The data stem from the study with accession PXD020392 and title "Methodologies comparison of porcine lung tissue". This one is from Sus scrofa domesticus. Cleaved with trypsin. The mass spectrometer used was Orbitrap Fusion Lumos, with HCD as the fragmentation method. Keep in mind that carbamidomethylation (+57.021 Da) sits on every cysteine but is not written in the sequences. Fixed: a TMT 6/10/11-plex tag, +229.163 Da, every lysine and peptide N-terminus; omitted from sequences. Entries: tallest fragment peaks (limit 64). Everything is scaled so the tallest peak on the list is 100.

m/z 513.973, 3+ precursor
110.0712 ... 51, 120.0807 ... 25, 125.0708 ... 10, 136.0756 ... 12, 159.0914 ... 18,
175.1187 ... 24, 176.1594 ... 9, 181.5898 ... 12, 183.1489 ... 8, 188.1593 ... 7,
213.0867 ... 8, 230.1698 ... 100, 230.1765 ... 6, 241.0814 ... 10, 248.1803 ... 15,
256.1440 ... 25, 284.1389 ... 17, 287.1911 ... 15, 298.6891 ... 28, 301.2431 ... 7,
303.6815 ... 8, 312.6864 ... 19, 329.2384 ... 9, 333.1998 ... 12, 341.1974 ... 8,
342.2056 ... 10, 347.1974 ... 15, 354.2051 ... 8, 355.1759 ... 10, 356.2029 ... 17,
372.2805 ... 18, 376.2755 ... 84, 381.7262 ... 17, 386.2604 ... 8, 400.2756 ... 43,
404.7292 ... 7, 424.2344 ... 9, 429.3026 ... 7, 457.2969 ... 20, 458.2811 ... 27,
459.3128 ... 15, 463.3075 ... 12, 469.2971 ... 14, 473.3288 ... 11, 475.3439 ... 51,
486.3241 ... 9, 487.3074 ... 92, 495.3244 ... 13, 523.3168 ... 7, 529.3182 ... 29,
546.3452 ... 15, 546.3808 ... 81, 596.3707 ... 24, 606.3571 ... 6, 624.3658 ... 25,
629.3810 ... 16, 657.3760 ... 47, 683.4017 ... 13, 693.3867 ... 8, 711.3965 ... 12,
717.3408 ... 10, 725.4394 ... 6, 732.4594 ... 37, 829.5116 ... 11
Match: GLSHSPWAVK (near certain)
Theoretical neutral mass: 1538.8975 Da; Share of listed intensity explained: 63%; Cleavages seen: 9 of 9; Measured neutral mass: 1538.897 Da; Order not shown by the fragments: none
Labelled peaks:
110.0712 ... 51 (imm(H)), 120.0807 ... 25 (none), 125.0708 ... 10 (none), 136.0756 ... 12 (none), 159.0914 ... 18 (imm(W)),
175.1187 ... 24 (none), 176.1594 ... 9 (none), 181.5898 ... 12 (none), 183.1489 ... 8 (none), 188.1593 ... 7 (none),
213.0867 ... 8 (none), 230.1698 ... 100 (cleaved tag), 230.1765 ... 6 (none), 241.0814 ... 10 (none), 248.1803 ... 15 (none),
256.1440 ... 25 (int PW-CO), 284.1389 ... 17 (int PW), 287.1911 ... 15 (b1), 298.6891 ... 28 (none), 301.2431 ... 7 (none),
303.6815 ... 8 (b4-H2O^2), 312.6864 ... 19 (b4^2), 329.2384 ... 9 (none), 333.1998 ... 12 (none), 341.1974 ... 8 (none),
342.2056 ... 10 (none), 347.1974 ... 15 (b5-H2O^2), 354.2051 ... 8 (none), 355.1759 ... 10 (int PWA), 356.2029 ... 17 (b5^2),
372.2805 ... 18 (a2), 376.2755 ... 84 (y1), 381.7262 ... 17 (none), 386.2604 ... 8 (none), 400.2756 ... 43 (b2),
404.7292 ... 7 (b6^2), 424.2344 ... 9 (none), 429.3026 ... 7 (none), 457.2969 ... 20 (none), 458.2811 ... 27 (none),
459.3128 ... 15 (a3), 463.3075 ... 12 (none), 469.2971 ... 14 (b3-H2O), 473.3288 ... 11 (none), 475.3439 ... 51 (y2),
486.3241 ... 9 (none), 487.3074 ... 92 (b3), 495.3244 ... 13 (none), 523.3168 ... 7 (none), 529.3182 ... 29 (none),
546.3452 ... 15 (none), 546.3808 ... 81 (y3), 596.3707 ... 24 (a4), 606.3571 ... 6 (b4-H2O), 624.3658 ... 25 (b4),
629.3810 ... 16 (none), 657.3760 ... 47 (none), 683.4017 ... 13 (a5), 693.3867 ... 8 (b5-H2O), 711.3965 ... 12 (b5),
717.3408 ... 10 (none), 725.4394 ... 6 (none), 732.4594 ... 37 (y4), 829.5116 ... 11 (y5)